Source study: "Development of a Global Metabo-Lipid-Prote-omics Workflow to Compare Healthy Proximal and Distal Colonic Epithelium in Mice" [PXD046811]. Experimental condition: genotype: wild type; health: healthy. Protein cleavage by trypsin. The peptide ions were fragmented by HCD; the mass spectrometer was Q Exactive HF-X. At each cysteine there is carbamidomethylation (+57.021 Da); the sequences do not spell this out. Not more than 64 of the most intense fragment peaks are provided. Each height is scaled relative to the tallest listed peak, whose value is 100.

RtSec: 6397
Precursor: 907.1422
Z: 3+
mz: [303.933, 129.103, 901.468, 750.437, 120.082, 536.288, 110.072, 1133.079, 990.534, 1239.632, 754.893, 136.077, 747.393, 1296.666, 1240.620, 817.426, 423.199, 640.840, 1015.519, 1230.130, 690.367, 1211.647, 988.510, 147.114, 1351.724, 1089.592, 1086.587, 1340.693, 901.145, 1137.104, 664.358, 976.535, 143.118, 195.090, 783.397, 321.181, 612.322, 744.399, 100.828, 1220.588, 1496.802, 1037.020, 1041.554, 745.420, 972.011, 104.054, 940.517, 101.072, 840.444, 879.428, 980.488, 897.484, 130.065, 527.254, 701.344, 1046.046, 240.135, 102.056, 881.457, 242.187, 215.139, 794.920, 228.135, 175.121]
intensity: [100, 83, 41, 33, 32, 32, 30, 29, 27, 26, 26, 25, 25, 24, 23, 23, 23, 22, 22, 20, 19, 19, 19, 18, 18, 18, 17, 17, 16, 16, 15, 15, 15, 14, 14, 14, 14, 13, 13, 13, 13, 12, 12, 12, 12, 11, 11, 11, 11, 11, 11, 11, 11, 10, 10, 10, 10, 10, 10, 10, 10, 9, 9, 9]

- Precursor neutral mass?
  2718.405 Da, which is the difference m/z − 1.00728 multiplied by 3.

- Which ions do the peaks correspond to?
  129.103 y1-H2O; 901.468 precursor-NH3³⁺; 110.072 imm. H; 1133.079 y21²⁺; 1239.632 y23²⁺; 754.893 b14²⁺; 136.077 imm. Y; 817.426 y15²⁺; 423.199 internal HGVE; 640.840 b12²⁺; 690.367 b13²⁺; 1211.647 y11; 988.510 y18²⁺; 147.114 y1; 1086.587 b10; 1340.693 y12; 901.145 precursor-H2O³⁺; 664.358 y6; 195.090 internal HG; 783.397 b15²⁺; 321.181 y3; 612.322 b11²⁺; 744.399 b7; 1496.802 y14; 1037.020 y19-H2O²⁺; 1041.554 y9; 972.011 b18²⁺; 940.517 y8; 101.072 imm. Q; 1046.046 y19²⁺; 102.056 imm. E; 881.457 y16²⁺; 242.187 b2; 215.139 internal TI; 228.135 internal LN

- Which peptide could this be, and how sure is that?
  KLNVSSDTIQHGVEGLTYLLTESSK
Match confidence: high
Alternatives: -

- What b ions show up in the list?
  b2, b7, b10, b11, b12, b13, b14, b15 and b18.

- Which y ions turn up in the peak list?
  y1, y3, y6, y8, y9, y11, y12, y14, y15, y16, y18, y19, y21 and y23.

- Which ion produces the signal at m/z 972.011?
  The peak at m/z 972.011 is the ion b18²⁺, which here means the first 18 residues (KLNVSSDTIQHGVEGLTY), charge 2+.

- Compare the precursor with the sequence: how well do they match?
  The theoretical value, m/z 907.1431, yields a relative error of -1.0 ppm.